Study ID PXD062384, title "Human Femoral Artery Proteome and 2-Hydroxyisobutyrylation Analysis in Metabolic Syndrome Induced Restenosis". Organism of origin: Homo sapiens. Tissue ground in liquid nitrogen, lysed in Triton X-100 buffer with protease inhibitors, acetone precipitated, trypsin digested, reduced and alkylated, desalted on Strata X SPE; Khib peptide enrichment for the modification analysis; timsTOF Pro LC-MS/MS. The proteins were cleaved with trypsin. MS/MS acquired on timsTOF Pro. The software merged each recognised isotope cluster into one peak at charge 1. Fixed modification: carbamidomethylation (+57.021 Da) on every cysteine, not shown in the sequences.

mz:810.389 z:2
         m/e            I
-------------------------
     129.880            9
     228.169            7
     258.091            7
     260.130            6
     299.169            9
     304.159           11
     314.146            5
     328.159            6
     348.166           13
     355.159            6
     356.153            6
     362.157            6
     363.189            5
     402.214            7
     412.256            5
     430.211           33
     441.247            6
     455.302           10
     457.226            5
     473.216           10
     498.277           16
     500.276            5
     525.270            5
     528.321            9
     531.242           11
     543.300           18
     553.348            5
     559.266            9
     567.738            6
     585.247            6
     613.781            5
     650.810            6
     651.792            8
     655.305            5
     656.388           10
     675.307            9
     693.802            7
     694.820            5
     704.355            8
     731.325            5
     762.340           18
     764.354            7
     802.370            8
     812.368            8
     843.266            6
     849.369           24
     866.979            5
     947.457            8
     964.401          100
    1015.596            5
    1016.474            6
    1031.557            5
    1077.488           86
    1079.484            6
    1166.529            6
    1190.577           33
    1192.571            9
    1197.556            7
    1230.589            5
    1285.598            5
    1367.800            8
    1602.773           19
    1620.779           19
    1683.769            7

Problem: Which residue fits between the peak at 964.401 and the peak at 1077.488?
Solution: The step is 113.087; leucine or isoleucine (L/I) has residue mass 113.084 and matches it.

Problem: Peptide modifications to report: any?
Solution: None to report.

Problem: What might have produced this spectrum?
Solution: MAVQLLDSSNQEER (99%)

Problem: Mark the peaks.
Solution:
304.159,y2
412.256,AVQL internal
430.211,b4
543.300,b5
650.810,y11-H2O++
656.388,b6
675.307,y5
762.340,y6
849.369,y7
964.401,y8
1077.488,y9
1190.577,y10

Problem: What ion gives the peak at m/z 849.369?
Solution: The ion at m/z 849.369 is y7, corresponding to the last 7 residues (SSNQEER), charge 1+.

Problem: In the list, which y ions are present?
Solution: y2, y5, y6, y7, y8, y9 and y10.

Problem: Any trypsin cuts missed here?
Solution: No missed cleavages.

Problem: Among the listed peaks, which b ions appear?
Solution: b4, b5 and b6.